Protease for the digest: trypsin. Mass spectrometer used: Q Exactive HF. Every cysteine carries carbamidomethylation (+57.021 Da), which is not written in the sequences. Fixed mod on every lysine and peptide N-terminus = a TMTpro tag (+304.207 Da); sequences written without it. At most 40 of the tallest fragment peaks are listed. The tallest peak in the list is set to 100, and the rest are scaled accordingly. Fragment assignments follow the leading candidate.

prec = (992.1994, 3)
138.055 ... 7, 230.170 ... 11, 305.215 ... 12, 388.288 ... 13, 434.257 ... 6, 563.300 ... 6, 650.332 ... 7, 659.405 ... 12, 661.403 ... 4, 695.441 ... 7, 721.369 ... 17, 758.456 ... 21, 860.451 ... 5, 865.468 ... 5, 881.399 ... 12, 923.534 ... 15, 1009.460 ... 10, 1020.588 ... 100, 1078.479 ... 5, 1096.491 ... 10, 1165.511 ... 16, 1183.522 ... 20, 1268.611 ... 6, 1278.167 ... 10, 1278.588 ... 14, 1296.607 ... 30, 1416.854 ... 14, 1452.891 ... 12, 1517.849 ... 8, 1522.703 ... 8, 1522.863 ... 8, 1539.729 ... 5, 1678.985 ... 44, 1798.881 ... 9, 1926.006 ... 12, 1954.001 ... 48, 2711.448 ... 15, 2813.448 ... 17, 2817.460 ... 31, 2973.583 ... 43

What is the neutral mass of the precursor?
By the relation M = (m/z − 1.00728) × 3, M is 2973.576 Da.

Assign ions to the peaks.
305.215: whole tag, 434.257: b1, 563.300: b2, 650.332: b3, 659.405: int PEK, 661.403: int PMK, 695.441: y3, 721.369: b4, 758.456: int KPPM, 881.399: b5, 923.534: y5, 1009.460: b6, 1020.588: y6, 1078.479: b7-18, 1096.491: b7, 1165.511: b8-18, 1183.522: b8, 1268.611: a9, 1278.588: b9-18, 1296.607: b9, 1452.891: y7, 1522.703: b11, 1678.985: y9

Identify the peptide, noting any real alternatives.
EESACQSSLPEKPPMKPF
Match probability: 0.99
Alternatives: none found